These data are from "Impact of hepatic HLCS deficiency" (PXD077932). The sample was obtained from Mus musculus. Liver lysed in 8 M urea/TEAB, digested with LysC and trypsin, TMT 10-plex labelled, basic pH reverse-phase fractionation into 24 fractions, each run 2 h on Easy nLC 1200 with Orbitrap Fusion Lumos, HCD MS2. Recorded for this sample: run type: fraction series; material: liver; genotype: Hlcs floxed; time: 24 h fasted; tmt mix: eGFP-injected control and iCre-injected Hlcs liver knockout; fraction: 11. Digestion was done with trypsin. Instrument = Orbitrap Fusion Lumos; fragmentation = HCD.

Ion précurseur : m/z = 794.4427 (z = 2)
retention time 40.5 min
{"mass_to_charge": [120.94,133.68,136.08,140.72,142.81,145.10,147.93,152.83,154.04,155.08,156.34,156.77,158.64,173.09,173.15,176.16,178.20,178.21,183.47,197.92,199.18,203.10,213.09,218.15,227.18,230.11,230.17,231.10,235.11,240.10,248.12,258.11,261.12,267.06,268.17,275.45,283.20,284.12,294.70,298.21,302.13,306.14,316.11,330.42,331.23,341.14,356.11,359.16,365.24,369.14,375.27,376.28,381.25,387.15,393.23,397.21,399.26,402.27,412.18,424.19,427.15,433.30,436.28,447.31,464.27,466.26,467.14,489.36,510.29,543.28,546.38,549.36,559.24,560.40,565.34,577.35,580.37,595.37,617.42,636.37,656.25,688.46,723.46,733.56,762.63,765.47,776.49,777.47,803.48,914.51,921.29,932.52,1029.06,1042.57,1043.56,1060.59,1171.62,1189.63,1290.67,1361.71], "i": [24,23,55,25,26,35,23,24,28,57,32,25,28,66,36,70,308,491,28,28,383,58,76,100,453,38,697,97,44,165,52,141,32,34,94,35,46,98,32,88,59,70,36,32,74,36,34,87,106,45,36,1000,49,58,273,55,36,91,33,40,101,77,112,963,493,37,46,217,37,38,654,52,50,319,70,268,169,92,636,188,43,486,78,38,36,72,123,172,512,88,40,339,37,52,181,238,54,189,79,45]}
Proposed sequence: LLATEQEDAAVAK[+229.1629] - 99%
PTMs: a TMT 6/10/11-plex tag on K13
Chemical formula: C66[13C]4H119N16[15N]O24
Monoisotopic mass: 1586.8718 Da
Error: -0.6 ppm
Bond coverage: 11 of 12
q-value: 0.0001
Organism: Mus musculus
Order not shown by the fragments: none
Interpreted peaks: 145.10 is int(AT-28), 155.08 is int(AT-18), 173.09 is int(AT), 199.18 is a2, 203.10 is int(TE-28), 213.09 is int(TE-18), 227.18 is b2, 230.11 is int(EQ-28), 230.17 is tag ion, 231.10 is int(TE), 240.10 is int(EQ-18), 258.11 is int(EQ), 284.12 is int(ATE-18), 298.21 is b3, 302.13 is int(ATE), 316.11 is int(EDA), 341.14 is int(TEQ-18), 359.16 is int(TEQ), 369.14 is int(EQE-18), 376.28 is y1, 381.25 is b4-18, 387.15 is int(EQE), 399.26 is b4, 447.31 is y2, 510.29 is b5-18, 546.38 is y3, 617.42 is y4, 688.46 is y5, 803.48 is y6, 914.51 is y7-18, 932.52 is y7, 1042.57 is y8-18, 1043.56 is y8-17, 1060.59 is y8, 1171.62 is y9-18, 1189.63 is y9, 1290.67 is y10, 1361.71 is y11